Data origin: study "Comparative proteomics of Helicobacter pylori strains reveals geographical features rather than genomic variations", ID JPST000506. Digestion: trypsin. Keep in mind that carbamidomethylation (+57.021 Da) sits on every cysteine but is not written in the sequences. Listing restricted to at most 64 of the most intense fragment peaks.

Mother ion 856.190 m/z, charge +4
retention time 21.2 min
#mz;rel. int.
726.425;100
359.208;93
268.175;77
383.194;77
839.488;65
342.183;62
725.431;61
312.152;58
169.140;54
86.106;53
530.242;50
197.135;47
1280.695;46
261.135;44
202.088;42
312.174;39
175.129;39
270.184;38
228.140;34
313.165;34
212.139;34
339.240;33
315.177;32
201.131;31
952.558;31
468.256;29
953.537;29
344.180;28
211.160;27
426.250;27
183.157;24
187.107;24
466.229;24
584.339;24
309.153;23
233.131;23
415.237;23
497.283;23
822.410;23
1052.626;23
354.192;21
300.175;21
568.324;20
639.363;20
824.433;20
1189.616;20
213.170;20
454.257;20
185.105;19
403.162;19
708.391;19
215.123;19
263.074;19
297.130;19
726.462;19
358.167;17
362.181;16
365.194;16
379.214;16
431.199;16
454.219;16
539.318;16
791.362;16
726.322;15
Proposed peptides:
1. GIVSNIVPVADM[Oxidation]PYTADGEPVDIVLNPLGVPSR with an M+1 precursor, probability 0.40
Precursor neutral mass: 3420.731 Da (M+1 peak)
Fragment matches:
mz,ion
359.208,y3
839.488,y8
342.183,y3-NH3
725.431,y7
270.184,b3
952.558,y9
584.339,b6
497.283,y5-H2O
708.391,y7-NH3